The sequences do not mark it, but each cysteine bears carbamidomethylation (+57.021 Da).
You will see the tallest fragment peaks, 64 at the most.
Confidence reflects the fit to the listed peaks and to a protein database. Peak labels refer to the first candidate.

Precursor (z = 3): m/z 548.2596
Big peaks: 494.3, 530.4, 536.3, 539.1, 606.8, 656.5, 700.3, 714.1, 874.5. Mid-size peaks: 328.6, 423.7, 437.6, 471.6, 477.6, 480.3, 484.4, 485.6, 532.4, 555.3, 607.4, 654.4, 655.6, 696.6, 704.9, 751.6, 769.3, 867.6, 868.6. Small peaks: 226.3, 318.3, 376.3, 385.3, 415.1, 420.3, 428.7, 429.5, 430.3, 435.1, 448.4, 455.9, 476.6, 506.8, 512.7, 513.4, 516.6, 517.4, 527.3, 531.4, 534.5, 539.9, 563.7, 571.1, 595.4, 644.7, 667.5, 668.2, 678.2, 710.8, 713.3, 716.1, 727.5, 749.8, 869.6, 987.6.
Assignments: 226.3 y_2, 376.3 y_7-18^2, 385.3 y_7^2, 476.6 y_12^3, 480.3 b_4-18, 484.4 y_4, 494.3 b_8^2, 555.3 y_5, 595.4 b_5-18, 656.5 y_6, 714.1 y_12^2, 727.5 b_6, 874.5 b_7, 987.6 b_8
Top candidate: DTDR[+10.0083]DNFLTAEEAK[+8.0142] (confident)
Modifications: a heavy SILAC label on R4 and a heavy SILAC label on K14 | Chemical formula: C55[13C]12H105N13[15N]6O28 | Calculated mass: 1641.7601 Da | Precursor error: -1.9 ppm | Share of listed intensity explained: 30% | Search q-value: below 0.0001 | Protein's organism: Staphylococcus aureus | Residues whose order the peaks leave open: D1-T2, D3-N6, A13-K14

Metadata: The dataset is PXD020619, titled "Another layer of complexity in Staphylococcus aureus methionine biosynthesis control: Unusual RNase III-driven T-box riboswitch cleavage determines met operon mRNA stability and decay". Organism(s): Staphylococcus aureus subsp. aureus str. Newman. Digestion was done with trypsin. For these spectra the fragmentation method was CID. Fragment masses are of low resolution, good to about 0.5 m/z.